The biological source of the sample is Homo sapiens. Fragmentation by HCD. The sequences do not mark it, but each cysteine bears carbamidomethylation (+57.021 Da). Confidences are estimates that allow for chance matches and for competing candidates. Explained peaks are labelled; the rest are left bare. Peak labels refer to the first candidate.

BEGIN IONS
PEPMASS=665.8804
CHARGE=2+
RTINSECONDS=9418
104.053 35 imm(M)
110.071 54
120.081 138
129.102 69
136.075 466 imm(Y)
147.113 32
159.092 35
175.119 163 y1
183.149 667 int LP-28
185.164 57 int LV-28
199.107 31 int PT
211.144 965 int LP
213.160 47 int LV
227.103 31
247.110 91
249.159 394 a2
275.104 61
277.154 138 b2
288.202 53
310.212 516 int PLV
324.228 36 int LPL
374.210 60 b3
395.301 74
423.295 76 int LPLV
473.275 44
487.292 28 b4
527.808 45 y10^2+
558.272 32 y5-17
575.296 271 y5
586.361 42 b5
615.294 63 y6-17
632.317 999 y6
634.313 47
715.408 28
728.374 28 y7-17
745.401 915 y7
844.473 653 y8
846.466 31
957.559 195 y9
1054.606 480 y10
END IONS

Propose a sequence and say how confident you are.
YLPLVLGPTAMR (prob. 99%)

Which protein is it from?
Myeloperoxidase (MPO, P05164), residues 462 to 473.

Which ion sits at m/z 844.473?
The m/z 844.473 peak is y8, meaning the last 8 residues (VLGPTAMR), charge 1+.

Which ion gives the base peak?
m/z 632.317: y6, the last 6 residues (GPTAMR), charge 1+.

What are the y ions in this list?
y1, y5, y6, y7, y8, y9 and y10.